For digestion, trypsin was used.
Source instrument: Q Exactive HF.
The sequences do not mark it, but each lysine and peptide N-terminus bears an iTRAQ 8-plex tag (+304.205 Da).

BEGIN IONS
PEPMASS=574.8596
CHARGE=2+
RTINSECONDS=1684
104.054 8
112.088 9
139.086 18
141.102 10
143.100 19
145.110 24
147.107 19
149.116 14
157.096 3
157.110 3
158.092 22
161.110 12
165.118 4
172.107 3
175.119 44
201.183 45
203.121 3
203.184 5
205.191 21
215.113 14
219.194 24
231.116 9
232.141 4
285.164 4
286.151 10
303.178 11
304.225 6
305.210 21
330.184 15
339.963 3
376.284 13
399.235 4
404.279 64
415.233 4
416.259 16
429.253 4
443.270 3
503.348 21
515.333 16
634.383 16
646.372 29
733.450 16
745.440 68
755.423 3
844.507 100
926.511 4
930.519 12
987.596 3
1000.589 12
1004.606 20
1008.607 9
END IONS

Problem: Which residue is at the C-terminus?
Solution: It is arginine (R).

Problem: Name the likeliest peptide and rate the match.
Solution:
* VVMVLAGR (99%)

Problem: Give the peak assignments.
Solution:
- imm(M), 104.054
- imm(R-17), 112.088
- y1-18, 157.110
- y1-17, 158.092
- y1, 175.119
- VM-28 internal, 203.121
- y2-17, 215.113
- VM internal, 231.116
- y2, 232.141
- y3-17, 286.151
- y3, 303.178
- tag ion, 305.210
- VMV internal, 330.184
- a1, 376.284
- y4-17, 399.235
- b1, 404.279
- y4, 416.259
- VMVL internal, 443.270
- b2, 503.348
- y5, 515.333
- b3, 634.383
- y6, 646.372
- b4, 733.450
- y7, 745.440

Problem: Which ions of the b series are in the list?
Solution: b1, b2, b3 and b4.

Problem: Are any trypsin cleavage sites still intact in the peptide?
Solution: No missed cleavages.